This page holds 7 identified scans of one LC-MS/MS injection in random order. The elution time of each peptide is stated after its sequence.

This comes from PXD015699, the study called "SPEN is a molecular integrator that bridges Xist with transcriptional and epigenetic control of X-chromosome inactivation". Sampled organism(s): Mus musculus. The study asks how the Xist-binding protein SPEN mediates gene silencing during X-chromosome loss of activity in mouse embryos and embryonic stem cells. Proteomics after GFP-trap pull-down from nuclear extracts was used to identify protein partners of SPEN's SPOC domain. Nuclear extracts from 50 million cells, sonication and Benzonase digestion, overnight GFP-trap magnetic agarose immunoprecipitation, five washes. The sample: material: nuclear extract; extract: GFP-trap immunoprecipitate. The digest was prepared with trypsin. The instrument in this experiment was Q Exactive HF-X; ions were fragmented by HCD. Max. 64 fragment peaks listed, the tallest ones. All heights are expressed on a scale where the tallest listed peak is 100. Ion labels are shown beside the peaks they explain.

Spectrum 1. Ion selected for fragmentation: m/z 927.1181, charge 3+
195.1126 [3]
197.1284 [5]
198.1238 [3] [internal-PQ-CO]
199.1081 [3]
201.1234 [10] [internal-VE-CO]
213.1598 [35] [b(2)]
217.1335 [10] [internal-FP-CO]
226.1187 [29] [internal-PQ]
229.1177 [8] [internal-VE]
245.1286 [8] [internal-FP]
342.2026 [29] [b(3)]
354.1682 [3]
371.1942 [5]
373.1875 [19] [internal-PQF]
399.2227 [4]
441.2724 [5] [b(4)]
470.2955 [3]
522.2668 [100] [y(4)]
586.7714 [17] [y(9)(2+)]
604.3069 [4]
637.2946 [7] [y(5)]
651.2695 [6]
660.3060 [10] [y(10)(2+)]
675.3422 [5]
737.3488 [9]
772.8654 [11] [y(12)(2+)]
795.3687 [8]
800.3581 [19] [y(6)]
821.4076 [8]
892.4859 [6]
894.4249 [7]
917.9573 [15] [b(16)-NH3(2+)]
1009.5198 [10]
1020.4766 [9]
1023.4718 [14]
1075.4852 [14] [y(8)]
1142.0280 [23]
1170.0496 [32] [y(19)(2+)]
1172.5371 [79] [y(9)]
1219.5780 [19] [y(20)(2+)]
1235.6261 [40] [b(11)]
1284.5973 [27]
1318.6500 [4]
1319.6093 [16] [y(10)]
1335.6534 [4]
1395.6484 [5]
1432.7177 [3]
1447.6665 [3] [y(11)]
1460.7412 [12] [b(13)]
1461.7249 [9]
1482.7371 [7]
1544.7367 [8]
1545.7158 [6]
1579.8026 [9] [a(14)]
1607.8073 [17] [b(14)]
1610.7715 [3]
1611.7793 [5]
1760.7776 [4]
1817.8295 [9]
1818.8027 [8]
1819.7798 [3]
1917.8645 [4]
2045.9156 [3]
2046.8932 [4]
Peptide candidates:
1) LVEVGPEREPEPQFPFQYDPSYR - secure
tR = 72.1 min

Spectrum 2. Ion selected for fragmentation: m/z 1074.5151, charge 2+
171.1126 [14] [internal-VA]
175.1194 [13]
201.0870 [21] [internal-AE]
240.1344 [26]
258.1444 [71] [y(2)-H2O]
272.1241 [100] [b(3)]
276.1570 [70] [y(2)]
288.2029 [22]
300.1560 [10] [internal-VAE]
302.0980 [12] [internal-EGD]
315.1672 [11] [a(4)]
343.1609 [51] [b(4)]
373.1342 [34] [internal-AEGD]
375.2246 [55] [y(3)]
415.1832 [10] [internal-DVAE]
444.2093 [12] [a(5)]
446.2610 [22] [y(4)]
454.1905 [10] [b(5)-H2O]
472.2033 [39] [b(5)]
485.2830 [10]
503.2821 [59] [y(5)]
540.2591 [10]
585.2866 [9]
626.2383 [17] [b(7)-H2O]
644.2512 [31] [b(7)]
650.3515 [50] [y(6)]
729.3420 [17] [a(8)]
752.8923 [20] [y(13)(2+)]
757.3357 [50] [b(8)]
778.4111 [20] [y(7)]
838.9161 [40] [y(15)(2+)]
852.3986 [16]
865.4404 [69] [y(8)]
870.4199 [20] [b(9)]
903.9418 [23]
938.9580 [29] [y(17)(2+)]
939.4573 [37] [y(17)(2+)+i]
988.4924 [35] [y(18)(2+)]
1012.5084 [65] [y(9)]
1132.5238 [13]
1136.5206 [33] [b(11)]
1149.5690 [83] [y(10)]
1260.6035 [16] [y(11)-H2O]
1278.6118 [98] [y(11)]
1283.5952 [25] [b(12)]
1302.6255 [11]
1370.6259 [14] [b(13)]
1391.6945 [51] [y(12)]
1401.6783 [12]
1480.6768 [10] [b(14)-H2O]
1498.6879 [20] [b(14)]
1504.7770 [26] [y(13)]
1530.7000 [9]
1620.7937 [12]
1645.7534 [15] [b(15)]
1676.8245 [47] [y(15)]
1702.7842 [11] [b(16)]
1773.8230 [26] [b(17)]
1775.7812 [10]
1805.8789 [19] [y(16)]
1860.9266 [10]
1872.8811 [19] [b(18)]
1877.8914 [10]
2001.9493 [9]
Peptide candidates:
1) GDVAEGDLIEHFSQFGAVEK - secure
tR = 73.9 min

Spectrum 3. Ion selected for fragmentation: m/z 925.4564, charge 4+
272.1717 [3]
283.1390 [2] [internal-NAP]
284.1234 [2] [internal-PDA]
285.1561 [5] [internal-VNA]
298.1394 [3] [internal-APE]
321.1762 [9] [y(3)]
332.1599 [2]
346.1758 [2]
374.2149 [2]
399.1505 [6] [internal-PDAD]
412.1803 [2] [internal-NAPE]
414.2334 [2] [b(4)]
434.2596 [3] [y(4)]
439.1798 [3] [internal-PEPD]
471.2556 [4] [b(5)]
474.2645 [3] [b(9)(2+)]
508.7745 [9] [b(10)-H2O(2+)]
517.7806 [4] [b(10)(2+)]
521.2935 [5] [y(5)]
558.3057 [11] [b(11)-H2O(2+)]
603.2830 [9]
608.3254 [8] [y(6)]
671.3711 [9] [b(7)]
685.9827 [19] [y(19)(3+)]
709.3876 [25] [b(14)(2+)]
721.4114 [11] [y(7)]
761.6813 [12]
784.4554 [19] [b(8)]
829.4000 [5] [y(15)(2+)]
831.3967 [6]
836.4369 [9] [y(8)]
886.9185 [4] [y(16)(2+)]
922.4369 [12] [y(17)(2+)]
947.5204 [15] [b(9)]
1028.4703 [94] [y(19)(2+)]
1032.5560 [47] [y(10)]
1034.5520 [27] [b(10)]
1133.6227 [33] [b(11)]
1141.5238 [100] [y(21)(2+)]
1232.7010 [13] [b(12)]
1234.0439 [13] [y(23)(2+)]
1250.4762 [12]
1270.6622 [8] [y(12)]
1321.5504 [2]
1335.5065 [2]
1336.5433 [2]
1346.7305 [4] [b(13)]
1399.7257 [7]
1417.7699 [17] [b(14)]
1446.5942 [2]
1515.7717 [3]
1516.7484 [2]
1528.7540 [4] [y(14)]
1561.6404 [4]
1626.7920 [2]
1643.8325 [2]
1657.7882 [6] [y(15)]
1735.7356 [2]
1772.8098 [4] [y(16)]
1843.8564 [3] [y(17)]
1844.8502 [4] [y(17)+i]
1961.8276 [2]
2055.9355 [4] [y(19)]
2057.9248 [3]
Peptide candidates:
1) KLGDGSLLYSVVNAPEPDADEEETHPVDLSSLSSK - secure
tR = 77.2 min

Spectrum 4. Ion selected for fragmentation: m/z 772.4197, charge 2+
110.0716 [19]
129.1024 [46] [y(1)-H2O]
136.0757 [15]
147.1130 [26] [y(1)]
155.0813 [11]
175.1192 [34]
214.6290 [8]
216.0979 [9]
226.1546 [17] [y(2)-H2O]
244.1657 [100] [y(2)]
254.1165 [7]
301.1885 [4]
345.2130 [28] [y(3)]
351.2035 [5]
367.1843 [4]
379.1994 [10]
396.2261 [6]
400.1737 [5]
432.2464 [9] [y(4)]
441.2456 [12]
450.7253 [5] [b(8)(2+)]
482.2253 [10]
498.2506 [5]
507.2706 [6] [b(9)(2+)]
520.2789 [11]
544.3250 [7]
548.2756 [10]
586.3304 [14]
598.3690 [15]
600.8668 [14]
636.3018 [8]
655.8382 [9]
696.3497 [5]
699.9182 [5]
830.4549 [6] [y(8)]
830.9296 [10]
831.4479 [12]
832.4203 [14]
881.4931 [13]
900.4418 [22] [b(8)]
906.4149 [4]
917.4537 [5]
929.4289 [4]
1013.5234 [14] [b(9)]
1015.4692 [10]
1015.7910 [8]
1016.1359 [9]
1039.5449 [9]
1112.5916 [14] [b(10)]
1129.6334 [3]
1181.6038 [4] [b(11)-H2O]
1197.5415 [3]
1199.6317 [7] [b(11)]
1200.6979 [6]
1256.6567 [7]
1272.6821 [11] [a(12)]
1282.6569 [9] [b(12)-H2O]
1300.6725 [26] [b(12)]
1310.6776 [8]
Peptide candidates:
1) LIRSEDGEIVSTPK - secure
tR = 35.6 min

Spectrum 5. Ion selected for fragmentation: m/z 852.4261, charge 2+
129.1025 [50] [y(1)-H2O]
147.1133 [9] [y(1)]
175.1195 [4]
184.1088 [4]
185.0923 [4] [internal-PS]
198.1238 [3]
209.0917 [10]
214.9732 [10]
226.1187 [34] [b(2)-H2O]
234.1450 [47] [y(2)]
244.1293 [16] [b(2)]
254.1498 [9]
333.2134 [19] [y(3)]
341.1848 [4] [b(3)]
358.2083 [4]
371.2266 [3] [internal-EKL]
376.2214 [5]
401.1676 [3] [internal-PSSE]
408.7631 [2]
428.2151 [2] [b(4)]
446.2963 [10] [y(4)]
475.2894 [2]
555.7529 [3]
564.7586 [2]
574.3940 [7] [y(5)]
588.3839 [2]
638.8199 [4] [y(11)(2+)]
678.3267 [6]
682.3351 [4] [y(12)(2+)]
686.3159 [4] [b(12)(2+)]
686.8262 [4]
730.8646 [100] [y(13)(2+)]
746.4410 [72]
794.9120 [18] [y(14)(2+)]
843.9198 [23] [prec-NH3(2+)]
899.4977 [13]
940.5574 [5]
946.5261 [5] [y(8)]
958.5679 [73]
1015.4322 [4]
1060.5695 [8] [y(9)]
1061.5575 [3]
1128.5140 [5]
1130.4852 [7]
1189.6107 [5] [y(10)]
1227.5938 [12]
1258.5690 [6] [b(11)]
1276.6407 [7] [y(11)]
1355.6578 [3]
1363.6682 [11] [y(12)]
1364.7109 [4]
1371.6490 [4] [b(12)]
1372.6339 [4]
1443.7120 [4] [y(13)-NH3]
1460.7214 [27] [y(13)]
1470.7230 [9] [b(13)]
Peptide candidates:
1) DKPSSENNEEKLVSK - secure
tR = 22.6 min

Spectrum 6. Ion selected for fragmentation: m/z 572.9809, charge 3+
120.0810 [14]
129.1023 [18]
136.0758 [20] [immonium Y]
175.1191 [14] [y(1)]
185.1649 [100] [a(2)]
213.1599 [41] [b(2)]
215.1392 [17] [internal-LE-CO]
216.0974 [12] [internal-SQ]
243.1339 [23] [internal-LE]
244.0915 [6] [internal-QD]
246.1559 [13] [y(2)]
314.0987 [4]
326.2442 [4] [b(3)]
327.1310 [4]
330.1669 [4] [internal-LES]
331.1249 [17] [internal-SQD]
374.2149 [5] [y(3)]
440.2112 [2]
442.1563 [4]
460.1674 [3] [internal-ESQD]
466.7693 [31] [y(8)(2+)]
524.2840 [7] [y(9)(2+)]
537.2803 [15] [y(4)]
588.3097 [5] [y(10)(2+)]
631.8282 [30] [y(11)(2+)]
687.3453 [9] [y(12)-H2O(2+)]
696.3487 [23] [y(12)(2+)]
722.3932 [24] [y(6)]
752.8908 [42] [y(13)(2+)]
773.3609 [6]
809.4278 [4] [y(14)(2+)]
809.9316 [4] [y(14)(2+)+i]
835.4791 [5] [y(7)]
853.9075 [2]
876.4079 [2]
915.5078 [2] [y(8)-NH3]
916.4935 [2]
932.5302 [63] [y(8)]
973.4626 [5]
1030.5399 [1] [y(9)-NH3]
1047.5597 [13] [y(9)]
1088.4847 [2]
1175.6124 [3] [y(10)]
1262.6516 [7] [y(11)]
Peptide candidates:
1) VILESQDPLGKYQAR - secure
tR = 48.7 min

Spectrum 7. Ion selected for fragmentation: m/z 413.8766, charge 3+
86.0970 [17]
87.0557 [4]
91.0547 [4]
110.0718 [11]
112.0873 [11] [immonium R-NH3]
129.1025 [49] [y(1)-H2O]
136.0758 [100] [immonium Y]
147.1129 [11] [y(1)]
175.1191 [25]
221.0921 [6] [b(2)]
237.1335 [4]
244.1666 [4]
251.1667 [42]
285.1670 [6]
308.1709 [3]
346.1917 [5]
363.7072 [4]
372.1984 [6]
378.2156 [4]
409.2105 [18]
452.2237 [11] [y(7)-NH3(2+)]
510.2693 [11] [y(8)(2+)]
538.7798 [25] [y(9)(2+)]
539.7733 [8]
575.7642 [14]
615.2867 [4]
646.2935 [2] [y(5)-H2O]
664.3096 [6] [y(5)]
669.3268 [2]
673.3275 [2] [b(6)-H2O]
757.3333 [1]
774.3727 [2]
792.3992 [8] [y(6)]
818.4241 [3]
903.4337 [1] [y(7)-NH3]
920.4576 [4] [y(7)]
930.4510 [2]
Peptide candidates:
1) YGVQKDRMDK - secure
tR = 18.6 min